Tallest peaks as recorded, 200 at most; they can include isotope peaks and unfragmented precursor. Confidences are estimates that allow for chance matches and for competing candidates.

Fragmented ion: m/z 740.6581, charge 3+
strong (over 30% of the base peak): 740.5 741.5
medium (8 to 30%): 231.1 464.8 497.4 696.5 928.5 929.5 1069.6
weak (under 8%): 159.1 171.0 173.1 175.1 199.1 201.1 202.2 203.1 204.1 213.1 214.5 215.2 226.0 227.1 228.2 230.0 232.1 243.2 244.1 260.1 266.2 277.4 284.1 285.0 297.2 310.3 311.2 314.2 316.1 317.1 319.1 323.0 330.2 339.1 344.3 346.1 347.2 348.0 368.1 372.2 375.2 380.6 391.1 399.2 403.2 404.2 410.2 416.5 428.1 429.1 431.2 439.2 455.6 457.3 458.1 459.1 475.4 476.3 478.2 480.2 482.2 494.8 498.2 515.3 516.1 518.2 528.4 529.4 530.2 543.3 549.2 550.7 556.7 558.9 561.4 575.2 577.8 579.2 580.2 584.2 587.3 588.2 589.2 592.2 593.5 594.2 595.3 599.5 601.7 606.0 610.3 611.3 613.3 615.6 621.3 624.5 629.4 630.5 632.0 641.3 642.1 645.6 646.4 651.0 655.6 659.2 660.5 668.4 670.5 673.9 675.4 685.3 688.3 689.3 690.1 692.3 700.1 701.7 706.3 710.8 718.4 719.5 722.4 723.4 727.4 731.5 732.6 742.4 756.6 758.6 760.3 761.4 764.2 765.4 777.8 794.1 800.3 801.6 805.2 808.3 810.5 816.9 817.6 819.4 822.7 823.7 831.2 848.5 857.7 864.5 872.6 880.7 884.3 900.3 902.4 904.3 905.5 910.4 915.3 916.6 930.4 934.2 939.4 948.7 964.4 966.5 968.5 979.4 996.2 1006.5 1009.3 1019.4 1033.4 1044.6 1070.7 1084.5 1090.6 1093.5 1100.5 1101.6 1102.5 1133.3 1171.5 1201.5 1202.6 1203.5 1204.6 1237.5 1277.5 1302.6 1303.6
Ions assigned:
- y2, 284.1
- y3, 399.2
- y6, 760.3
- y8, 928.5
- y8++, 464.8
- y10, 1100.5
- y11, 1201.5
- y12, 1302.6
- b2, 231.1
- b3, 391.1
- b5, 706.3
- b6, 819.4
- b8, 1019.4
- b10++, 589.2
- y5-H2O, 641.3
- b2-H2O, 213.1
- b5-H2O, 688.3
- a2, 203.1
- immonium W, 159.1
- y5-H2O 13C, 642.1
- b5-H2O 13C, 689.3
- y6 13C, 761.4
- y8 13C, 929.5
- y10 13C, 1101.6
- y11 13C, 1202.6
- y12 13C, 1303.6
First choice: TEC[Carbamidomethyl]WELVTTGDPATMEDHK (prob. 99%)
Theoretical neutral mass: 2218.9511 Da
Explained intensity: 17%
Bond coverage: 12 of 18
Measured neutral mass: 2218.952 Da
Order not fixed by the main ion series: T1-E2, W4-E5, P12-A13, T14-E16, H18-K19

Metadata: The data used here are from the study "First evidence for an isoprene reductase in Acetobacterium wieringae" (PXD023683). Sample conditions: organism: enrichment culture (Acetobacterium wieringae and Comamonas sp.); material: cells; medium: H2/bicarbonate minimal medium; treatment: isoprene; time: 10 days. enzyme=trypsin. The fragmentation method was HCD, and the measurements were made on Orbitrap Fusion Lumos. The fragment scans are low resolution (about ±0.5 m/z).